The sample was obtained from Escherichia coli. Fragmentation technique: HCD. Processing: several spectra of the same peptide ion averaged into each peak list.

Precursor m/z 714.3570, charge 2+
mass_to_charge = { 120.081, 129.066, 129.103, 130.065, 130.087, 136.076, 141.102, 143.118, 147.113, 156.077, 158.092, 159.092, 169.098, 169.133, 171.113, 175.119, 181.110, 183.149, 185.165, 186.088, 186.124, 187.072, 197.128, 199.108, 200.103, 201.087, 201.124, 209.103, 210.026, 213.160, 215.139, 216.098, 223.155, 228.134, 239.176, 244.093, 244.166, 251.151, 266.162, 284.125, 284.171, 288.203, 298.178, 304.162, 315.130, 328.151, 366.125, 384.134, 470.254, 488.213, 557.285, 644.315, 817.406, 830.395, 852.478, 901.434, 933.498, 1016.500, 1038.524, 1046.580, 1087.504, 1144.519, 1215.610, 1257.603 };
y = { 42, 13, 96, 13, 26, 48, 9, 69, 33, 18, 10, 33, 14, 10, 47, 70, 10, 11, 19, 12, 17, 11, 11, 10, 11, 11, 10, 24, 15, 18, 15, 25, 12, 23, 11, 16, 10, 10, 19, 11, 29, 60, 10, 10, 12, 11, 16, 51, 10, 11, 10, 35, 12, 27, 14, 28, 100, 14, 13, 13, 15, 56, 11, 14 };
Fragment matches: 147.113 is y1 +K; 284.171 is y2 +H; 470.254 is y3 +W; 557.285 is y4 +S; 644.315 is y5 +S; 830.395 is y6 +W; 901.434 is y7 +A; 1087.504 is y9 +GE; 1257.603 is y11 +LG; 171.113 is b2 +GL; 129.103 is y1-H2O; 130.087 is y1-NH3; 266.162 is y2-H2O; 143.118 is a2; 228.134 is LGG internal; 244.093 is GGE internal; 315.130 is GGEA internal; 159.092 is imm W
Match: GLLGGEAWSSWHK (99%)
Share of listed intensity explained: 37%
Cleavages seen: 9 of 12